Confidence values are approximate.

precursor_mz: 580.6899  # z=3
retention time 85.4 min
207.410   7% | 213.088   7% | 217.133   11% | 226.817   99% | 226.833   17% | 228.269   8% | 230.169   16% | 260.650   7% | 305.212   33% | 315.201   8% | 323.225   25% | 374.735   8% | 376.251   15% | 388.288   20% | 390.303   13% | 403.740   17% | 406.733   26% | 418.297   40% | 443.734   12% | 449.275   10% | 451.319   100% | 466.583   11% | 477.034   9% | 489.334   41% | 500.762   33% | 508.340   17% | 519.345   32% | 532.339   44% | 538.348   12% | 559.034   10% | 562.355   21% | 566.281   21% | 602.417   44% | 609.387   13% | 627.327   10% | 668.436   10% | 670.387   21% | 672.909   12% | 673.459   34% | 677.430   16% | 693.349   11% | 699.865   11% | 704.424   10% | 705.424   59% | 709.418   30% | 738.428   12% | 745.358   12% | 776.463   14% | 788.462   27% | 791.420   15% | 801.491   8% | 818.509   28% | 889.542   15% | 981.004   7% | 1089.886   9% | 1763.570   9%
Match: (tmtpro)-LNPFLLEASK(tmtpro)
Confidence: tentative, 50%
Also possible: (tmtpro)-INPFLLEASK(tmtpro) - tentative, 50%
Precursor neutral mass: 1739.048 Da
Fragment matches (top candidate): 305.212 is cleaved tag | 390.303 is a1 | 418.297 is b1 | 451.319 is y1 | 532.339 is b2 | 538.348 is y2 | 609.387 is y3 | 738.428 is y4 | 776.463 is b4 | 889.542 is b5

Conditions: Species sampled: Bdellovibrio bacteriovorus HD100. Proteolysis was carried out with trypsin. Mass spectrometer used: Orbitrap Fusion Lumos.